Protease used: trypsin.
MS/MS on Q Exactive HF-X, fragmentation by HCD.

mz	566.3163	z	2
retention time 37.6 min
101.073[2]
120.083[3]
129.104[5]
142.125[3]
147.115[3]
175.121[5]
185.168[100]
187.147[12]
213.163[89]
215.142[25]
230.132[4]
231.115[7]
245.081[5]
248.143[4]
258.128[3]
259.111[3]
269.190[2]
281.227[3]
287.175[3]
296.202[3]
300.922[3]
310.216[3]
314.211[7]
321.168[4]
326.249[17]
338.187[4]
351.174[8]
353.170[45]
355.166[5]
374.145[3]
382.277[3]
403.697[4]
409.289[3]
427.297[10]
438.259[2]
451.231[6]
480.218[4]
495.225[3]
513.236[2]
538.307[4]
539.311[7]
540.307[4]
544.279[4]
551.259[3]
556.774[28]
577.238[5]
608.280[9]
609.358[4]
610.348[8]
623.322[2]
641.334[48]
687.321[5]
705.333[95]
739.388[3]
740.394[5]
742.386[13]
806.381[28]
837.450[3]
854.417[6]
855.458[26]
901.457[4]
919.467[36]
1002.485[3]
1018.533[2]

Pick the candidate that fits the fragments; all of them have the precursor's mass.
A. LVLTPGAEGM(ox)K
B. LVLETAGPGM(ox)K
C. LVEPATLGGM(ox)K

A
Count of matched b and y ions: 14 for A, 8 for B and 5 for C.

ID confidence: confident, 99%
Fragment annotation: 147.12 -> y1, 351.17 -> y3, 480.22 -> y4, 551.26 -> y5, 608.28 -> y6, 705.33 -> y7, 353.17 -> y7++, 806.38 -> y8, 403.70 -> y8++, 919.47 -> y9, 1018.53 -> y10, 213.16 -> b2, 326.25 -> b3, 427.30 -> b4, 129.10 -> y1-H2O, 287.18 -> y3-CH4SO, 544.28 -> y6-CH4SO, 641.33 -> y7-CH4SO, 687.32 -> y7-H2O, 321.17 -> y7-CH4SO++, 742.39 -> y8-CH4SO, 901.46 -> y9-H2O, 451.23 -> y9-H2O++, 409.29 -> b4-H2O, 185.17 -> a2, 187.15 -> internal-LT-CO, 215.14 -> internal-LT, 296.20 -> internal-VLT-H2O, 314.21 -> internal-VLT, 355.17 -> internal-PGAE